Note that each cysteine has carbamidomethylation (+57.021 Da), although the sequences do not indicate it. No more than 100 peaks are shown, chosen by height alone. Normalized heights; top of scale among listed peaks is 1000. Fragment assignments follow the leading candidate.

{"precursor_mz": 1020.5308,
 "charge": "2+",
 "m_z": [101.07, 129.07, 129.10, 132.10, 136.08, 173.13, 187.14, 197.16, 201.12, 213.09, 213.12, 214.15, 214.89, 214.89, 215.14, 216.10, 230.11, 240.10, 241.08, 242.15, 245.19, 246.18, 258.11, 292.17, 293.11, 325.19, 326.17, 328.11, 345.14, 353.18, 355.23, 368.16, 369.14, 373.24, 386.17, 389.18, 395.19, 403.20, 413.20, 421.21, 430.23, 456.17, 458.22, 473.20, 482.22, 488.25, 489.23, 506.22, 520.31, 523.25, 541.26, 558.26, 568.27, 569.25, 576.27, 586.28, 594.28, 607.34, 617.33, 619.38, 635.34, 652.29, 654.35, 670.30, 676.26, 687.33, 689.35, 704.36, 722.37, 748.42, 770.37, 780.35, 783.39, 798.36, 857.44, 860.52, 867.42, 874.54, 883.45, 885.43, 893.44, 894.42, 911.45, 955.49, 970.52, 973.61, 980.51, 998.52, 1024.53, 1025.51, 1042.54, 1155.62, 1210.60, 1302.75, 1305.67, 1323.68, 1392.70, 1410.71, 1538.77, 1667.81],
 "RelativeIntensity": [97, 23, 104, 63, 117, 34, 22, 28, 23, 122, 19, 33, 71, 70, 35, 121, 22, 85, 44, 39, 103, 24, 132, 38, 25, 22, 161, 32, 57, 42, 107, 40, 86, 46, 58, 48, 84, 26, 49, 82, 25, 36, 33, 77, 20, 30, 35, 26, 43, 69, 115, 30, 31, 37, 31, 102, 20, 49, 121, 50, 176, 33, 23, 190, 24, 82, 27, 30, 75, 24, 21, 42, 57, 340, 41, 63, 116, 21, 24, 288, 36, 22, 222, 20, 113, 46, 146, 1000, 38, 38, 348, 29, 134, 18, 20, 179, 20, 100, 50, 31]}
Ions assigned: 101.07 imm. Q, 132.10 y(1), 136.08 imm. Y, 173.13 int(LS-CO), 187.14 int(TL-CO), 201.12 int(LS), 213.09 int(PD), 214.15 int(QL-CO), 215.14 int(TL), 216.10 int(SQ), 230.11 int(QE-CO), 240.10 int(QE-H2O), 242.15 int(QL), 245.19 y(2), 258.11 int(QE), 292.17 b(2), 293.11 int(YE), 326.17 int(LPD), 345.14 int(SQE), 355.23 y(3)-H2O, 368.16 int(QEQ-H2O), 373.24 y(3), 386.17 int(QEQ), 403.20 b(3)-H2O, 413.20 int(PDLS), 421.21 b(3), 458.22 int(LSQE), 473.20 int(SQEQ), 489.23 int(YLPD), 541.26 int(PDLSQ), 607.34 a(5), 617.33 b(5)-H2O, 635.34 b(5), 670.30 int(PDLSQE), 704.36 b(6)-H2O, 722.37 b(6), 857.44 a(7), 867.42 b(7)-H2O, 885.43 b(7), 970.52 a(8), 980.51 b(8)-H2O, 998.52 b(8), 1024.53 y(9)-H2O, 1025.51 y(9)-NH3, 1042.54 y(9), 1155.62 y(10), 1210.60 b(10), 1305.67 b(11)-H2O, 1323.68 b(11), 1392.70 b(12)-H2O, 1410.71 b(12), 1538.77 b(13), 1667.81 b(14)
Peptide candidates:
1) KYETLSYLPDLSQEQLL [0.99]
Modifications: none
Formula: C93H146N20O31
Calculated mass: 2039.0463 Da
Error: +0.4 ppm
Matched intensity: 69%
Bonds covered: 13 of 16
Cleavage: one end was not made by the enzyme
Residues whose order the peaks leave open: K1-Y2, T4-L5, P9-D10

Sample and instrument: Taxonomy: Nicotiana benthamiana. Sample details: material: leaf; extract: streptavidin-enriched biotinylated proteins; treatment: biotin labelling; method: Q Exactive HF, top7; pooled peak list. Digestion protease: trypsin. Note that fragments of known charge are reported as if singly charged.